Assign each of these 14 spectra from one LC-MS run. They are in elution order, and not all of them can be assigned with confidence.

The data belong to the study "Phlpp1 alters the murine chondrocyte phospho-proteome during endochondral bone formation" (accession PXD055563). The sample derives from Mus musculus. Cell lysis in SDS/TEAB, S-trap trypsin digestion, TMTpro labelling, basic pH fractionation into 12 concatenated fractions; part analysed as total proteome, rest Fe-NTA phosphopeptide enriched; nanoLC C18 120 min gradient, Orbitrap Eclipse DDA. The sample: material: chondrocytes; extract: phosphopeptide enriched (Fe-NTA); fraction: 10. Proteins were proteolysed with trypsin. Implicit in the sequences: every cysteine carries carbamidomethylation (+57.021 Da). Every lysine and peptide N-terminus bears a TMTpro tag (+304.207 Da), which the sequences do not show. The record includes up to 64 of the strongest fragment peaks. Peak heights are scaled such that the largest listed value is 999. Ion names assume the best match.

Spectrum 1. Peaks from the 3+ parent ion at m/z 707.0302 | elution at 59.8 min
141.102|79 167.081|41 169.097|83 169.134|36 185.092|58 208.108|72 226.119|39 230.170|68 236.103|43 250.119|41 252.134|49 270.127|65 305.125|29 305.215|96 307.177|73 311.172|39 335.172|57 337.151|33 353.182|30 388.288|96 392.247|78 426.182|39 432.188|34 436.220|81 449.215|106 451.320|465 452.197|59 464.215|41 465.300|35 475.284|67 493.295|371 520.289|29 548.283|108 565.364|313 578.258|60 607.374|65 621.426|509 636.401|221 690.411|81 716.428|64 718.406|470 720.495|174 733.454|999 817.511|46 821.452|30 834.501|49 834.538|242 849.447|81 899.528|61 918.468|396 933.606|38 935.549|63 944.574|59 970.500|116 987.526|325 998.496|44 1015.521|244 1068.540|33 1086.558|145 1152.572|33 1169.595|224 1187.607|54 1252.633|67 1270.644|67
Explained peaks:
141.102 → int. PA-CO
169.097 → int. PA
226.119 → int. PQ
305.215 → cleaved tag
392.247 → b1
451.320 → y1
465.300 → a2
475.284 → b2-H2O
493.295 → b2
565.364 → y2
636.401 → y3
690.411 → a4
716.428 → y4-NH3
718.406 → b4
733.454 → y4
821.452 → a5
834.501 → y5
849.447 → b5
918.468 → b6-H3PO4
935.549 → y6
1015.521 → b7-H3PO4
1086.558 → b8-H3PO4
1187.607 → b9-H3PO4
1252.633 → y9-H2O
1270.644 → y9
Proposed sequence: STPQMS(ph)PATTPANK
Confidence: confident

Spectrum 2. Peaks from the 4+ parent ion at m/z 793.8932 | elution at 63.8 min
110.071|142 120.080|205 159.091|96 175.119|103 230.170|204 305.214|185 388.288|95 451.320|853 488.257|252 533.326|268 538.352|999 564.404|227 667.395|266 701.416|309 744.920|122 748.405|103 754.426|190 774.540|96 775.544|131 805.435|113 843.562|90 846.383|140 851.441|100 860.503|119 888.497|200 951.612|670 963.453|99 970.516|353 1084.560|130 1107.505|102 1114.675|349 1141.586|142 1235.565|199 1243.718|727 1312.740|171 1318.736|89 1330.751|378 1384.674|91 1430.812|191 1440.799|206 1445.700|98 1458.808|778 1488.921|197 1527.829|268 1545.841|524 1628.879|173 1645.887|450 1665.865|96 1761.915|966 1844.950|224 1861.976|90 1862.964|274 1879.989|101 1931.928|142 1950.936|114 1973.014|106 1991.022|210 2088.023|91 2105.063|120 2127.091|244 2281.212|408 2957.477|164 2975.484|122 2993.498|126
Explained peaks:
120.080 → imm. F
305.214 → cleaved tag
451.320 → y1
538.352 → y2
667.395 → y3
754.426 → y4
951.612 → b3
970.516 → y6-H3PO4
1084.560 → y7-H3PO4
1114.675 → b4
1243.718 → b5
1312.740 → b6-H2O
1330.751 → b6
1430.812 → a7
1440.799 → b7-H2O
1458.808 → b7
1527.829 → b8-H2O
1545.841 → b8
1628.879 → b9-H2O
1761.915 → b10
1844.950 → b11-H2O
1862.964 → b11
1973.014 → b12-H2O
1991.022 → b12
2088.023 → b13-NH3
2105.063 → b13
Proposed sequence: KVDYESQSTDTQNFS(ph)SESK
Confidence: confident

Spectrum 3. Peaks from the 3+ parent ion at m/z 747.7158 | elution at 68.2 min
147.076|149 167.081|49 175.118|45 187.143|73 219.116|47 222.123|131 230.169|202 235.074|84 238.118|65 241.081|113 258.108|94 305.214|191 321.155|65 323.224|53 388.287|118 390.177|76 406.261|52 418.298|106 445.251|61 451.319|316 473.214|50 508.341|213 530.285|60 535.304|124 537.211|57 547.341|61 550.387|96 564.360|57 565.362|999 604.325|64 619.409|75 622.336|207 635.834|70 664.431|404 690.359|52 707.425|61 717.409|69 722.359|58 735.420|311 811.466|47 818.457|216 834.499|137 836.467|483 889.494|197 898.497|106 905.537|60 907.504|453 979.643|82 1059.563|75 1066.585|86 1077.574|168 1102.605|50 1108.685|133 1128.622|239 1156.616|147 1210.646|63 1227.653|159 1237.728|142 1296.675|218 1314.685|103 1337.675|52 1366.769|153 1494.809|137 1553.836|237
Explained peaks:
235.074 → int. SM(ox)
305.214 → cleaved tag
406.261 → b1
451.319 → y1
508.341 → y2
535.304 → b2
565.362 → y3
604.325 → b3-H2O
622.336 → b3
664.431 → y4
707.425 → a4
717.409 → b4-H2O
735.420 → b4
811.466 → y5
818.457 → b5-H2O
834.499 → y6-CH4SO
836.467 → b5
889.494 → b6-H2O
898.497 → y6
905.537 → y7-CH4SO
907.504 → b6
1066.585 → y8
1077.574 → b8-H3PO4
Proposed sequence: TESITATS(ph)PASM(ox)VGGK
Confidence: fairly confident

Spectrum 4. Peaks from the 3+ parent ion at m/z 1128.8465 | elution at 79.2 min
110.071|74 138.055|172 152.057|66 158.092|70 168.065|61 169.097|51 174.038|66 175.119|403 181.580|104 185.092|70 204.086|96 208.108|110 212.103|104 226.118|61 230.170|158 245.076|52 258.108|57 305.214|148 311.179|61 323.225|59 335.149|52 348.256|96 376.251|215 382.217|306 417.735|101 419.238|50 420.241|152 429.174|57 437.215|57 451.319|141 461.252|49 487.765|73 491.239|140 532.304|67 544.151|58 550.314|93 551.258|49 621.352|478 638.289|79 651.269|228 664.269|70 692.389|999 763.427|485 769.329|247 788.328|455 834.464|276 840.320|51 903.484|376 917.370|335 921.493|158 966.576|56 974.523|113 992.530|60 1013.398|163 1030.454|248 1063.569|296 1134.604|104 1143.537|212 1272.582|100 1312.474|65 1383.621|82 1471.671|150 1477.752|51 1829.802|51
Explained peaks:
110.071 → imm. H
158.092 → y1-NH3
169.097 → int. PA
175.119 → y1
226.118 → int. PAG
258.108 → int. QE
305.214 → cleaved tag
335.149 → y2
348.256 → a1
376.251 → b1
491.239 → y4
532.304 → b3-H2O
550.314 → b3
621.352 → b4
651.269 → y5
692.389 → b5
763.427 → b6
788.328 → y6
834.464 → b7
903.484 → b8-H2O
917.370 → y7
921.493 → b8
974.523 → b9-H2O
992.530 → b9
1030.454 → y8
1063.569 → b10
1134.604 → b11
1143.537 → y9
1272.582 → y10
1383.621 → y11-NH3
1471.671 → y12
Proposed sequence: ASSAAAASAAASS(ph)PAGGGGEAQELLEHCGVCR
Confidence: leaning
Alternative assignments: ASSAAAASAAAS(ph)SPAGGGGEAQELLEHCGVCR (doubtful)
Localization is not certain.

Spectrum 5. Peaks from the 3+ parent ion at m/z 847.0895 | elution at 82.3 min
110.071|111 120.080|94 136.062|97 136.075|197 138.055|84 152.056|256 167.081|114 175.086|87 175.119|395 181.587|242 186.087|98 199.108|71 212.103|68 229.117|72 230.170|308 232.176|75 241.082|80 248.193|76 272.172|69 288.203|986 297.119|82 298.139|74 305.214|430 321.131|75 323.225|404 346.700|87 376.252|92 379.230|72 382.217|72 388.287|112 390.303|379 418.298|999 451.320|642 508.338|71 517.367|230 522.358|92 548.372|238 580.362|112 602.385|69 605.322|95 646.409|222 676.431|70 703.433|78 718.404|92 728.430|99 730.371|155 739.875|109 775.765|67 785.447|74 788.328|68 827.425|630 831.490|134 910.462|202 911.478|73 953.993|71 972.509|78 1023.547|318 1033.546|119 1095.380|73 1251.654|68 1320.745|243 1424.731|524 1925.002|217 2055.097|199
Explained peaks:
175.119 → y1
305.214 → cleaved tag
390.303 → a1
418.298 → b1
517.367 → b2
646.409 → b3
703.433 → b4
831.490 → b5
Proposed sequence: IVEGQGQSSEVIS(ph)PPEEVNR at M+1
Confidence: doubtful
Alternative assignments: LVEGLQGQMWSSDWAEELR at M+1 (doubtful)
More than one peptide fits the precursor and some of the fragments.

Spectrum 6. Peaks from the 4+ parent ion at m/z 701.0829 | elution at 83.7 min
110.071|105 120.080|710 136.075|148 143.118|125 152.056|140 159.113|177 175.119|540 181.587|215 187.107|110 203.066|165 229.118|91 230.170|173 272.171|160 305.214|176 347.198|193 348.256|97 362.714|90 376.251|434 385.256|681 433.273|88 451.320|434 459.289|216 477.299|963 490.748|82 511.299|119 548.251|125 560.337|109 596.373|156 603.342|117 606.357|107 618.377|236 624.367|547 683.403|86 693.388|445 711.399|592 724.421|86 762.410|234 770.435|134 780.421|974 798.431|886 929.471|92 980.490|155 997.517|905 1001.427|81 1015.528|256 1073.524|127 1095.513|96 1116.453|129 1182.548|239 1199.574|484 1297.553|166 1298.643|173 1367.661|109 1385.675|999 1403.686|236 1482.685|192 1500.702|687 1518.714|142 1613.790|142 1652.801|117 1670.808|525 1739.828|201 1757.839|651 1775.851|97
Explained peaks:
120.080 → imm. F
159.113 → int. SV-CO
175.119 → y1
187.107 → int. SV
203.066 → int. DS
229.118 → int. LD
305.214 → cleaved tag
348.256 → a1
362.714 → y7-H3PO4++
376.251 → b1
385.256 → y3
459.289 → b2-H2O
477.299 → b2
511.299 → y5-H3PO4
548.251 → y10++
596.373 → a3
606.357 → b3-H2O
624.367 → b3
683.403 → a4
693.388 → b4-H2O
711.399 → b4
724.421 → y7-H3PO4
770.435 → a5
780.421 → b5-H2O
798.431 → b5
997.517 → y10-H3PO4
1199.574 → y12-H3PO4
1297.553 → y12
1298.643 → y13-H3PO4
1385.675 → y14-H3PO4
1500.702 → y15-H3PO4
1613.790 → y16-H3PO4
1670.808 → y17-H3PO4
1757.839 → y18-H3PO4
Proposed sequence: ATFSSM(ox)SGLDSVSDSGEGRGS(ph)PLR at M+1
Confidence: fairly confident

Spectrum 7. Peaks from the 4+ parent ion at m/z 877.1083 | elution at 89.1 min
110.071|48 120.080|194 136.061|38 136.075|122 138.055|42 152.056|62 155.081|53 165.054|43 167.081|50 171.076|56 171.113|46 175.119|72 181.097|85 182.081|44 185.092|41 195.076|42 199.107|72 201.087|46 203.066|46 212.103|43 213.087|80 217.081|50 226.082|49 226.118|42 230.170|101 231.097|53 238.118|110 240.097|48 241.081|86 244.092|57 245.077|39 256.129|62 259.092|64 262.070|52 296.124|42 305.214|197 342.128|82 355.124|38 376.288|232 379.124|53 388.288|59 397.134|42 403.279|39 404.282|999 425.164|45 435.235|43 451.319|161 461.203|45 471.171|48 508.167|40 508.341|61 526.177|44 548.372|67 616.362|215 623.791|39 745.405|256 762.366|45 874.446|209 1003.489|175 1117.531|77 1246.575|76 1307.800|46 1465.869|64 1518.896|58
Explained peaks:
120.080 → imm. F
136.075 → imm. Y
155.081 → int. GP
171.113 → int. PT-CO
181.097 → int. PT-H2O
182.081 → y1
185.092 → int. PD-CO
199.107 → int. PT
201.087 → int. AE
203.066 → int. SD
213.087 → int. PD
217.081 → int. DT
226.082 → int. EN-H2O
226.118 → int. AGP
231.097 → int. TE
238.118 → int. GPT-H2O
241.081 → int. EE-H2O
244.092 → int. EN
245.077 → int. DE
256.129 → int. GPT
259.092 → int. EE
296.124 → y2
305.214 → cleaved tag
342.128 → int. PDE
376.288 → a1
404.282 → b1
471.171 → int. PDEE
616.362 → b3
745.405 → b4
874.446 → b5
1003.489 → b6
1117.531 → b7
1246.575 → b8
Proposed sequence: VPDEEENEES(ph)DTETSTSDSAAEAGPTFNY
Confidence: doubtful
Alternative assignments: VPDEEENEESDTETSTSDS(ph)AAEAGPTFNY (doubtful); VPDEEENEESDTETSTS(ph)DSAAEAGPTFNY (doubtful); VPDEEENEESDTETS(ph)TSDSAAEAGPTFNY (doubtful)
Localization is not certain.

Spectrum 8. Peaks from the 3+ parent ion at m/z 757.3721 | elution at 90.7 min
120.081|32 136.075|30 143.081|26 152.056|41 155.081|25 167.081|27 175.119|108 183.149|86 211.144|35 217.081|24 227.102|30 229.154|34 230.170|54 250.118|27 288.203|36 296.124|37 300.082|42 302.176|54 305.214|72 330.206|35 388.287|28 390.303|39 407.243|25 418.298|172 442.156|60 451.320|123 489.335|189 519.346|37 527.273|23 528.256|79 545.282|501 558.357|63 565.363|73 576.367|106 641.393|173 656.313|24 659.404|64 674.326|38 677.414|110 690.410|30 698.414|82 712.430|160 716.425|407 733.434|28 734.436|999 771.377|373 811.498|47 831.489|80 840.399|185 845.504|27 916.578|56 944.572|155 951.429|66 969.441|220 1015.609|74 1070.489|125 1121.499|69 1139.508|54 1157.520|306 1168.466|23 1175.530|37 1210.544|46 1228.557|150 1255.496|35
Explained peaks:
155.081 → int. GP
175.119 → y1
183.149 → int. PL-CO
211.144 → int. PL
227.102 → int. PE
305.214 → cleaved tag
390.303 → a1
418.298 → b1
489.335 → b2
527.273 → y4-H2O
528.256 → y4-NH3
545.282 → y4
558.357 → b3-H2O
576.367 → b3
656.313 → y5-H2O
659.404 → b4-H2O
674.326 → y5
677.414 → b4
716.425 → b5-H2O
734.436 → b5
771.377 → y6
831.489 → b6
840.399 → y7-H3PO4
916.578 → a7
944.572 → b7
969.441 → y8-H3PO4
1015.609 → b8
1070.489 → y9-H3PO4
1157.520 → y10-H3PO4
1168.466 → y9
1228.557 → y11-H3PO4
1255.496 → y10
Proposed sequence: LASTGPLASTES(ph)PEPSWR
Confidence: confident

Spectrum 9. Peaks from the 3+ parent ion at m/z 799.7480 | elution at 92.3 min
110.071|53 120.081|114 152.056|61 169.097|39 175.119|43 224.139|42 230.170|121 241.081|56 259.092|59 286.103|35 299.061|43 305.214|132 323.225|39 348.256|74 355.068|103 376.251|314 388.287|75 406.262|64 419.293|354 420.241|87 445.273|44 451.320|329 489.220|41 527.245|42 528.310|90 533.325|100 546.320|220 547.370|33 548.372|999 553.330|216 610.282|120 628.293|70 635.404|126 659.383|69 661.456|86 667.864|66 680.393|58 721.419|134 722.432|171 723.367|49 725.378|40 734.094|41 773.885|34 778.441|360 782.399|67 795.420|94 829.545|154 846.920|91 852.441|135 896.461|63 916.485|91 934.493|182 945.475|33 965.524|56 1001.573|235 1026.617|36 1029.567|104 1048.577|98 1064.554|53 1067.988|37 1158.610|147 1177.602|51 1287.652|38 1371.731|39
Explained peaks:
120.081 → imm. F
305.214 → cleaved tag
406.262 → b1
451.320 → y1
548.372 → y2
553.330 → b2
635.404 → y3
721.419 → b4
722.432 → y4
778.441 → b5
934.493 → b7-H3PO4
Proposed sequence: TFPAGSS(ph)LEEASLSSPK at M+1
Confidence: tentative
Alternative assignments: TFPAGSSLEEAS(ph)LSSPK at M+1 (doubtful); TFPAGS(ph)SLEEASLSSPK at M+1 (doubtful)
Localization is not certain.

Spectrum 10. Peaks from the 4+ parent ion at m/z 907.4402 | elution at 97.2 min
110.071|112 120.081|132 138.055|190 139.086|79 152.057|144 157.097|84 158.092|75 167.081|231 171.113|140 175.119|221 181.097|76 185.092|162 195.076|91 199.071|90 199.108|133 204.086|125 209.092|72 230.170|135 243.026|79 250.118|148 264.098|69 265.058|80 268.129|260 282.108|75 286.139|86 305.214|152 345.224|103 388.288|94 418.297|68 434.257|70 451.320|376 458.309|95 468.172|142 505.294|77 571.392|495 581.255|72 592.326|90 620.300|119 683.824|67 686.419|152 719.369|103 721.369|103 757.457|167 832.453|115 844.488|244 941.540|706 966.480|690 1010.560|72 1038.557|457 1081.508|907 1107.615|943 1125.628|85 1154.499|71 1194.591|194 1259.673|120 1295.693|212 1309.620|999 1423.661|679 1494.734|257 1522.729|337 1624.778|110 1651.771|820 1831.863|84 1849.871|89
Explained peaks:
158.092 → y1-NH3
175.119 → y1
268.129 → int. GVE-H2O
286.139 → int. GVE
305.214 → cleaved tag
345.224 → y3
458.309 → y4
571.392 → y5
686.419 → y6
757.457 → y7
844.488 → y8
941.540 → y9
1010.560 → y10-H3PO4
1107.615 → y11-H3PO4
1295.693 → y13-H3PO4
Proposed sequence: RDTSSNDINGGVEPTPSTVSTPS(ph)PSADLLGLR at M+2
Confidence: leaning
Alternative assignments: RDT(ph)SSNDIN(deam)GGVEPTPSTVSTPSPSADLLGLR at M+1 (doubtful)

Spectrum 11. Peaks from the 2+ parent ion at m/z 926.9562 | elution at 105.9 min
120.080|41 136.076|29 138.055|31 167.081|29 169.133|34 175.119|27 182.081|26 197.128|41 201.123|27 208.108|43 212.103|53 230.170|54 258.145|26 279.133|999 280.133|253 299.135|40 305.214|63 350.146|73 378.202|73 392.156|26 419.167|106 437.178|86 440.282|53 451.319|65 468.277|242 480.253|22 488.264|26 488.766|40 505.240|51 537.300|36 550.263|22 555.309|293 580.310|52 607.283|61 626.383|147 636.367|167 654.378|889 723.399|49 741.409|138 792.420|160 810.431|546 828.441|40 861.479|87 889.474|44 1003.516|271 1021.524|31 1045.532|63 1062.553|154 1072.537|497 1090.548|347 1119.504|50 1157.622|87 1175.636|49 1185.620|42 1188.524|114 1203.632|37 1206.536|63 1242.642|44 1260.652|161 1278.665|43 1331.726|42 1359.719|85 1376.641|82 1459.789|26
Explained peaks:
136.076 → imm. Y
169.133 → int. VP-CO
182.081 → y1
197.128 → int. VP
201.123 → int. SL
212.103 → int. PN
258.145 → int. SLG
279.133 → y2
299.135 → int. PNS
305.214 → cleaved tag
378.202 → y3
440.282 → a1
468.277 → b1
537.300 → b2-H2O
555.309 → b2
626.383 → a3
636.367 → b3-H2O
654.378 → b3
723.399 → b4-H2O
741.409 → b4
810.431 → b5-H3PO4
1021.524 → b7-H3PO4
1119.504 → b7
1188.524 → b8-H2O
1206.536 → b8
1278.665 → b10-H3PO4
1376.641 → b10
Proposed sequence: YSVSS(ph)PNSLGVVPY
Confidence: confident

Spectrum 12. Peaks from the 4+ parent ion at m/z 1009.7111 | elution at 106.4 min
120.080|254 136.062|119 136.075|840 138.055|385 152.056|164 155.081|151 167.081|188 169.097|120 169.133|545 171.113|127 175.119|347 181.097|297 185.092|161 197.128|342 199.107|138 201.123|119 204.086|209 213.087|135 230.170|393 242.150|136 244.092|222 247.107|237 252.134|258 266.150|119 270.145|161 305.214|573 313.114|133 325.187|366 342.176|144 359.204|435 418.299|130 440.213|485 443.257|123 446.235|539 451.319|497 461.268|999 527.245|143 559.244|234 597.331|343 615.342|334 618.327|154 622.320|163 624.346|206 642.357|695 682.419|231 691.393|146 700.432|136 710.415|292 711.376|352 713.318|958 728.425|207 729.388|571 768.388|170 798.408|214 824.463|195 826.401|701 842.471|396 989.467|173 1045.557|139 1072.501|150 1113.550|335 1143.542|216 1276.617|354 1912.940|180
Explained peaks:
136.075 → imm. Y
155.081 → int. PG
167.081 → int. SP-H2O
169.097 → int. AP
169.133 → int. PV-CO
171.113 → int. GL
175.119 → y1
181.097 → int. PT-H2O
185.092 → int. SP
197.128 → int. PV
199.107 → int. PT
201.123 → int. SL
242.150 → int. LQ
244.092 → int. QD
252.134 → int. PTA-H2O
270.145 → int. PTA
305.214 → cleaved tag
325.187 → int. PVQ
342.176 → y3-NH3
359.204 → y3
440.213 → int. PVQD
446.235 → y4
461.268 → b2-H3PO4
527.245 → int. PVQDS
559.244 → b2
615.342 → b4-H3PO4
624.346 → y6-H2O
642.357 → y6
711.376 → y7-H2O
713.318 → b4
728.425 → b5-H3PO4
729.388 → y7
798.408 → a5
824.463 → y8-H2O
826.401 → b5
842.471 → y8
989.467 → b6
1072.501 → b7-H3PO4
1113.550 → y11-H3PO4
1143.542 → b8-H3PO4
1276.617 → y12-H3PO4
Proposed sequence: SS(ph)PGLYT(ph)APVQDSLQPTAVSPTYS(ph)SDISPVSPSR
Confidence: doubtful
Alternative assignments: SS(ph)PGLYT(ph)APVQDSLQPTAVSPTYSS(ph)DISPVSPSR (doubtful); SS(ph)PGLYTAPVQDSLQPTAVS(ph)PTYS(ph)SDISPVSPSR (doubtful); SS(ph)PGLYT(ph)APVQDSLQPTAVSPTYSSDIS(ph)PVSPSR (doubtful)
Localization is not certain.

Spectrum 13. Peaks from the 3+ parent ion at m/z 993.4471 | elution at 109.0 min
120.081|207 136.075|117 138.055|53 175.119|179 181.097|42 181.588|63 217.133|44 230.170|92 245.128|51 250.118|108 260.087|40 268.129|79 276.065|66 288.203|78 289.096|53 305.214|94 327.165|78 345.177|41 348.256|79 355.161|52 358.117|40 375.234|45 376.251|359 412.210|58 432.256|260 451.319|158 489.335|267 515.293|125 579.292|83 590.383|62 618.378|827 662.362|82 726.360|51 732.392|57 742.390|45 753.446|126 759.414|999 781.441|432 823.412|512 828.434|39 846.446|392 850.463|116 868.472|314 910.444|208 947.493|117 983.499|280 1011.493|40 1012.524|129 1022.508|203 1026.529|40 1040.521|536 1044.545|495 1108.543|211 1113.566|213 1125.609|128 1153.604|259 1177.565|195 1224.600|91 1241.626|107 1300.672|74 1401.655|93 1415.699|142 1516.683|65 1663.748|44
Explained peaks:
120.081 → imm. F
136.075 → imm. Y
175.119 → y1
217.133 → int. PF-CO
245.128 → int. PF
276.065 → int. DC
288.203 → y2
289.096 → int. CQ
305.214 → cleaved tag
348.256 → a1
375.234 → y3
376.251 → b1
412.210 → y7++
432.256 → y4
489.335 → b2
515.293 → y5-CH4SO
579.292 → y5
590.383 → a3
618.378 → b3
662.362 → y6-CH4SO
726.360 → y6
753.446 → a4
759.414 → y7-CH4SO
781.441 → b4
823.412 → y7
846.446 → y8-CH4SO
850.463 → b5-H3PO4
910.444 → y8
947.493 → y9-CH4SO
1011.493 → y9
1022.508 → b7-H3PO4
1044.545 → y10-CH4SO
1108.543 → y10
1177.565 → y11-H2O
Proposed sequence: ALEYS(ph)N(deam)GIFDCQSPTSPFM(ox)GSLR
Confidence: leaning
Alternative assignments: ALEYSNGIFDCQS(ph)PTSPFM(ox)GSLR at M+1 (doubtful)

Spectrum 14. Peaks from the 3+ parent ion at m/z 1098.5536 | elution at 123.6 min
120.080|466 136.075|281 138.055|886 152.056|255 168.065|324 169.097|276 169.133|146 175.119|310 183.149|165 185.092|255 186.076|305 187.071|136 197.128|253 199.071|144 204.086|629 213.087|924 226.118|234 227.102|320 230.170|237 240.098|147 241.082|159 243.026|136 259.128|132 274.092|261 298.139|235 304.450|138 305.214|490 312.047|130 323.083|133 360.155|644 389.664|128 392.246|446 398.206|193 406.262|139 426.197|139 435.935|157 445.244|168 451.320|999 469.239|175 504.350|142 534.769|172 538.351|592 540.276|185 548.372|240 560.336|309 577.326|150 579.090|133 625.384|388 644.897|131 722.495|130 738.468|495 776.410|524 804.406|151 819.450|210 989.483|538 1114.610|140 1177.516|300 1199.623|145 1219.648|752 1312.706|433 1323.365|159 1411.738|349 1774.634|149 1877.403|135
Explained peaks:
120.080 → imm. F
298.139 → int. PAE
305.214 → cleaved tag
360.155 → int. PDF
392.246 → b1
451.320 → y1
538.351 → y2
560.336 → b3
625.384 → y3
738.468 → y4
776.410 → b5
989.483 → b8-H3PO4
1114.610 → y8
1199.623 → b10-H3PO4
1312.706 → b11-H3PO4
1411.738 → y11
Proposed sequence: SPASES(ph)GSPLLPDFLPAEN(deam)GGFLSSK
Confidence: fairly confident